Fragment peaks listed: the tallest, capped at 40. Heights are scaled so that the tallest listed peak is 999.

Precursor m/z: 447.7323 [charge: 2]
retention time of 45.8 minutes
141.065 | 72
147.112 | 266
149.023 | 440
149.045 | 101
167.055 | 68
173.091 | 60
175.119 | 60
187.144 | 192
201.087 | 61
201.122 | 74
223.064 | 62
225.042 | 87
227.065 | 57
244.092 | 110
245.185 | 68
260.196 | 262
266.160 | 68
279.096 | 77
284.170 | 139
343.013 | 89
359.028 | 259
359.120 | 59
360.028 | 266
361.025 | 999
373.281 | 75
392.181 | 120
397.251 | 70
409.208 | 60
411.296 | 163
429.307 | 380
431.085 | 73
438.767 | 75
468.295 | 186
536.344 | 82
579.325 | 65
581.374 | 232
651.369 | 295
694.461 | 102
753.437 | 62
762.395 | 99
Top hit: DQDYILK
Match confidence: near certain, 99%
Calculated monoisotopic mass: 893.4494 Da | Mass error: +0.7 ppm | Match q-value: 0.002 | Protein: Proliferation-associated protein 2G4 (PA2G4, Q9UQ80) | Protein positions: 95-101 | Protein's organism: Homo sapiens | Measured neutral mass: 893.450 Da | Peptide ends: one end was not made by the enzyme
Assigned peaks: 651.369 is y5, 147.112 is y1, 260.196 is y2, 392.181 is int(DYI), 244.092 is b2, 762.395 is y6-NH3, 536.344 is y4, 373.281 is y3, 359.120 is b3, 227.065 is b2-NH3

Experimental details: Material from Homo sapiens was analysed. Sample conditions: strain: HEK293T; material: cells (anti-FLAG pull-down from lysate); treatment: bait PAIP1-FLAG canonical (full-length). Enzyme: trypsin. MS2 spectra: HCD, acquired on Q Exactive HF.